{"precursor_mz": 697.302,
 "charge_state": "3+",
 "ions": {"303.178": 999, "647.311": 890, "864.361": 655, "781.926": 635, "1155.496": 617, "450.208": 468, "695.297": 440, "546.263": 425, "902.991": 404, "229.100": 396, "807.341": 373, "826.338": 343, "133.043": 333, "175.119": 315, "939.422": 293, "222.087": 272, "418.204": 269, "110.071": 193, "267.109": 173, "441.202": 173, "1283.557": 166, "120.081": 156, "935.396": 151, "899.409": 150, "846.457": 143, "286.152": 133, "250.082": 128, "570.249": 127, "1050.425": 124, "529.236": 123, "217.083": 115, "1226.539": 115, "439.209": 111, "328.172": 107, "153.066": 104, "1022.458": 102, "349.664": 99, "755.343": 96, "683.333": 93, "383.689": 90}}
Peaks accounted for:
- imm H, 110.07
- imm F, 120.08
- imm C(cam), 133.04
- y1, 175.12
- internal TD, 217.08
- a2, 229.10
- y2-17, 286.15
- y2, 303.18
- y3, 418.20
- internal PGFH, 439.21
- y4-17, 529.24
- y4, 546.26
- internal PGFHM, 570.25
- y5, 647.31
- internal PGFHML, 683.33
- b6, 695.30
- y6, 807.34
- b7, 826.34
- y7, 864.36
- y8, 935.40
- b8, 939.42
- b9-18, 1022.46
- y9, 1050.43
- b10, 1155.50
- b11, 1226.54
- b12, 1283.56
Top hit: C[Pyro-carbamidomethyl]LPGFHMLTDAGC[Carbamidomethyl]TQDQR, leaning

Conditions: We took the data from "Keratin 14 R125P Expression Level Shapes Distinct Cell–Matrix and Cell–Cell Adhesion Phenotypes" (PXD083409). Species sampled: Homo sapiens. Experimental condition: material: integrin adhesion complexes from keratinocytes; time: 72 h culture; extract: DTBP-crosslinked integrin adhesion complex isolation, in-gel trypsin digestion. enzyme=trypsin. Instrument of acquisition: Q Exactive HF.